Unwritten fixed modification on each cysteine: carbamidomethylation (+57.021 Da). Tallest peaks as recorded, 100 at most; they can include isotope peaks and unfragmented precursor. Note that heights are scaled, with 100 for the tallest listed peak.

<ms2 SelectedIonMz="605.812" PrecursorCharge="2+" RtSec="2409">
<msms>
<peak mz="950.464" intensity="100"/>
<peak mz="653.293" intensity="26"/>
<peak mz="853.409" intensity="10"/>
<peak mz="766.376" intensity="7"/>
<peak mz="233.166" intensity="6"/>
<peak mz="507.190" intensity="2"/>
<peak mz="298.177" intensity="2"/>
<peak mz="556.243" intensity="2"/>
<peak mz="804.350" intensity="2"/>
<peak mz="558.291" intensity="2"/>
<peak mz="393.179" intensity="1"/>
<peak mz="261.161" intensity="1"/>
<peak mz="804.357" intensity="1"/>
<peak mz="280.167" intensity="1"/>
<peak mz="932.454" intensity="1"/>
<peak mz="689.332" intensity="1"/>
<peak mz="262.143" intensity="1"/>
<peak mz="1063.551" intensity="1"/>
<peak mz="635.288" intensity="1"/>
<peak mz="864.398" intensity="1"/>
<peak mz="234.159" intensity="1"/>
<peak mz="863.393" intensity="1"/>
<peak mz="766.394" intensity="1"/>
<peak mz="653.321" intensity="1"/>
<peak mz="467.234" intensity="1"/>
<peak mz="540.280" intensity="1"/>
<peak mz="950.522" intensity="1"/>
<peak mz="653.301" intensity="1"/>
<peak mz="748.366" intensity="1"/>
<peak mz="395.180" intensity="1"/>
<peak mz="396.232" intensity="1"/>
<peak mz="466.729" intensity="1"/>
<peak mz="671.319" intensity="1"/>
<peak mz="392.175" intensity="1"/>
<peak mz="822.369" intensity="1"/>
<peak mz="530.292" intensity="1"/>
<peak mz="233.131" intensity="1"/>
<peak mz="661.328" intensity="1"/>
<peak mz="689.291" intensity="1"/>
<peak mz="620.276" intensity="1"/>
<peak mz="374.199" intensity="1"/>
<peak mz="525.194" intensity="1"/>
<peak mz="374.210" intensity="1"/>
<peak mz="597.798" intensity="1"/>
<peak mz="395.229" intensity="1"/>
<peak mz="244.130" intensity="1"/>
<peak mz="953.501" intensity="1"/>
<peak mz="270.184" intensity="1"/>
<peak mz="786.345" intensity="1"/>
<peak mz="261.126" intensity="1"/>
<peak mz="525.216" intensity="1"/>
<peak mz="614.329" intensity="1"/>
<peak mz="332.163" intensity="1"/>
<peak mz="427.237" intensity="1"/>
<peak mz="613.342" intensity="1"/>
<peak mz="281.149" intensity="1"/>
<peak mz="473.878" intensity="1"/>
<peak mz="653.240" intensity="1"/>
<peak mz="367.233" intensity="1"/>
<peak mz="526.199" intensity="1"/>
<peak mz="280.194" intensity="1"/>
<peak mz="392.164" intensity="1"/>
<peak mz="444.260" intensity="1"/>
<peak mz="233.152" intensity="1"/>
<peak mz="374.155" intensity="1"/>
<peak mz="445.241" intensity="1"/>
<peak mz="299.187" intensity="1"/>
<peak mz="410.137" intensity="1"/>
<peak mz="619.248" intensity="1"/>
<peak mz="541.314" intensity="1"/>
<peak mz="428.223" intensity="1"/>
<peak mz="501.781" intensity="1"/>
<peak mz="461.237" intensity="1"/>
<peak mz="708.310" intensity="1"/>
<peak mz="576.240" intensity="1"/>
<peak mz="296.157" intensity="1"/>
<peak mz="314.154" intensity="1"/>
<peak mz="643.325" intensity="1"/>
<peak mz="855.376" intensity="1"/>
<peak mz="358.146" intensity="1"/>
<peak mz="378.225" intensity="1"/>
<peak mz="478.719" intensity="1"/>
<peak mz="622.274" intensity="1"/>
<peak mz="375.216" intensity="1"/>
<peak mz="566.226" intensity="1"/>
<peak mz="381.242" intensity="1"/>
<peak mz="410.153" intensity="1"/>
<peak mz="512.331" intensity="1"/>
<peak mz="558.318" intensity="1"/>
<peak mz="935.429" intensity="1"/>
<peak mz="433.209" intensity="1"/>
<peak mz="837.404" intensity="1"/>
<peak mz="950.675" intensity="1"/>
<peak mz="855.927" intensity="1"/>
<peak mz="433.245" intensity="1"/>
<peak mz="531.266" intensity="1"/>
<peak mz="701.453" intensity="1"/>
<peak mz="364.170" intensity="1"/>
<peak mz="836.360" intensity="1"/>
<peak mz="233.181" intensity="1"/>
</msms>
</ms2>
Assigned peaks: 262.14 [y2], 393.18 [y3], 556.24 [y4], 653.29 [y5], 766.38 [y6], 853.41 [y7], 950.46 [y8], 1063.55 [y9], 261.16 [b2], 445.24 [b4], 558.32 [b5], 244.13 [y2-18], 635.29 [y5-18], 748.37 [y6-18], 932.45 [y8-18], 466.73 [y8-18(2+)], 427.24 [b4-18], 233.17 [a2], 280.17 [internal IPS-18], 298.18 [internal IPS], 392.16 [internal PYM], 395.23 [internal PSLP], 410.14 [internal YMD], 461.24 [internal SLPY], 507.19 [internal PYMD], 558.29 [internal PSLPY], 689.33 [internal PSLPYM]
Peptide candidates:
1. FIPSLPYMDK, 99%
Mods: none
Intensity explained: 90%
Backbone bonds with an ion: 8 of 9
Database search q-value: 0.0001
Protein: OAR protein (CCNA_00974, A0A0H3C6X0)
Position in protein: 988-997
Organism: Caulobacter vibrioides
Observed mass: 1209.609 Da
Order taken from the database: D9-K10

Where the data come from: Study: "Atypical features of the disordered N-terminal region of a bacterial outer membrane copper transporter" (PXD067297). The sample derives from Caulobacter vibrioides NA1000. Sample conditions: strain: NA1000; medium: PYE. The protease here was trypsin. The experiment used timsTOF Pro as its mass spectrometer.